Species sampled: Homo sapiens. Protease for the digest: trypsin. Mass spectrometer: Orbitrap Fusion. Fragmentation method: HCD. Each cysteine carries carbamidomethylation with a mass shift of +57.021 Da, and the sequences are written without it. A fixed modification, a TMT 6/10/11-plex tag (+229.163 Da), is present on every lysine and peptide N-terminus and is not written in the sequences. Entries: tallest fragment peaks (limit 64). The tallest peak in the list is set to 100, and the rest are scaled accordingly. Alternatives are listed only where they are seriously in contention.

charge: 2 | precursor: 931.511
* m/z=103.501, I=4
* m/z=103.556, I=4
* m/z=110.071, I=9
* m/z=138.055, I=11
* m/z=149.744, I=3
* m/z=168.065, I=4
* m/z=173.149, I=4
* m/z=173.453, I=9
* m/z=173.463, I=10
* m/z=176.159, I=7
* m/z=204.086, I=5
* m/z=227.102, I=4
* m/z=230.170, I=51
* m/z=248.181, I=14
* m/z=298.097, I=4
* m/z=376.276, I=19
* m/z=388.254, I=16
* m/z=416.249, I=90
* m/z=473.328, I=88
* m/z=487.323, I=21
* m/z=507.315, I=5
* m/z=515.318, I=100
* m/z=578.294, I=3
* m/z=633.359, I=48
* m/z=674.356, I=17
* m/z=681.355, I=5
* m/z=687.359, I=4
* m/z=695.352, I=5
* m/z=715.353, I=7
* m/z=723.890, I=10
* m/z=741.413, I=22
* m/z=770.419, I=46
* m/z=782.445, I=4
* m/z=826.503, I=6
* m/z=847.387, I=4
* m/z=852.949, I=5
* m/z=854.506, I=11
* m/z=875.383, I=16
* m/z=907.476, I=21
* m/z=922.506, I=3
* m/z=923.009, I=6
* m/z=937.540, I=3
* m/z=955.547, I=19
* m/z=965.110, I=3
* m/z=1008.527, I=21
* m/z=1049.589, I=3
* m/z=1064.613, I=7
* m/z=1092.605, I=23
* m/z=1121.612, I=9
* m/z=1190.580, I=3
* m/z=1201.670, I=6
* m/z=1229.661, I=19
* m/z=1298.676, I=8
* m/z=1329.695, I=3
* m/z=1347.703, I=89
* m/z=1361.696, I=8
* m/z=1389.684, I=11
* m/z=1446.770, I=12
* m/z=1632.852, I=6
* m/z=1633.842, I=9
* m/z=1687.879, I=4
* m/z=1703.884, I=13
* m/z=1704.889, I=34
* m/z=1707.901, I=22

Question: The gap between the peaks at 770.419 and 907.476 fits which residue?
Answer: The gap amounts to 137.057; the matching residue is histidine (H) at residue mass 137.059.

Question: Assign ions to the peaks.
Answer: immonium H at 110.071, PE internal at 227.102, whole tag at 230.170, HC internal at 298.097, y1 at 376.276, a1 at 388.254, b1 at 416.249, y2 at 473.328, a2 at 487.323, b2 at 515.318, PEITH internal at 578.294, y3 at 633.359, y9^2+ at 674.356, b9^2+ at 695.352, PEITHH internal at 715.353, y10^2+ at 723.890, b4 at 741.413, y4 at 770.419, y5 at 907.476, precursor-H2O^2+ at 922.506, precursor-H2O^2+ iso1 at 923.009, b6-H2O at 937.540, b6 at 955.547, y6 at 1008.527, a7 at 1064.613, b7 at 1092.605, y7 at 1121.612, a8 at 1201.670, b8 at 1229.661, y9-H2O at 1329.695, y9 at 1347.703, a9 at 1361.696, b9 at 1389.684, y10 at 1446.770

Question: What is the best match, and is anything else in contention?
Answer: WVPEITHHCPK
Certainty: almost certain, 99%